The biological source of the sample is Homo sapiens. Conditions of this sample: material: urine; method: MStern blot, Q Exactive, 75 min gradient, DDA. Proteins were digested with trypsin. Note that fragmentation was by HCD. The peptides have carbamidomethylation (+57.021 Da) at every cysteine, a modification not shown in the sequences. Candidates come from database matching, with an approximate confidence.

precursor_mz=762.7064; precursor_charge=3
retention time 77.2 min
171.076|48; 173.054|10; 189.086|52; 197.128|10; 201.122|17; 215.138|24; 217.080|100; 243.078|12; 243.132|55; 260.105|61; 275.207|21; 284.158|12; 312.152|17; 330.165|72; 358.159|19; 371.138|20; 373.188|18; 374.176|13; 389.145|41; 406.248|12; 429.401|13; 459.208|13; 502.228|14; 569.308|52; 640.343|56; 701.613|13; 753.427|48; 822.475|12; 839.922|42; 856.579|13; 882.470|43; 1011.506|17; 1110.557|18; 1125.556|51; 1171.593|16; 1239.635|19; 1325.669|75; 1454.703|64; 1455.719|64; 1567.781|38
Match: TDLEMQIESLNEELAYMKK picked at isotope +1 (90%)
Modifications: none
Elemental formula: C98H161N23O35S2
Bond coverage: 14 of 18
Measured neutral mass: 2285.097 Da (M+1 peak)
Fragment matches: 217.080 (b2+) | 1325.669 (y11+) | 330.165 (b3+) | 1455.719 (y12+ iso1) | 1454.703 (y12+) | 260.105 (int. MQ) | 640.343 (y5+) | 243.132 (int. LE) | 189.086 (a2+) | 569.308 (y4+) | 1125.556 (y9+) | 753.427 (y6+) | 882.470 (y7+) | 839.922 (y14-NH3++) | 389.145 (int. EMQ) | 1567.781 (y13+) | 215.138 (int. LE-CO) | 275.207 (y2+) | 371.138 (int. EMQ-H2O) | 358.159 (int. DLE) | 373.188 (int. MQI) | 312.152 (b3-H2O+) | 201.122 (int. SL) | 1011.506 (y8+) | 502.228 (int. LEMQ) | 459.208 (b4+) | 406.248 (y3+)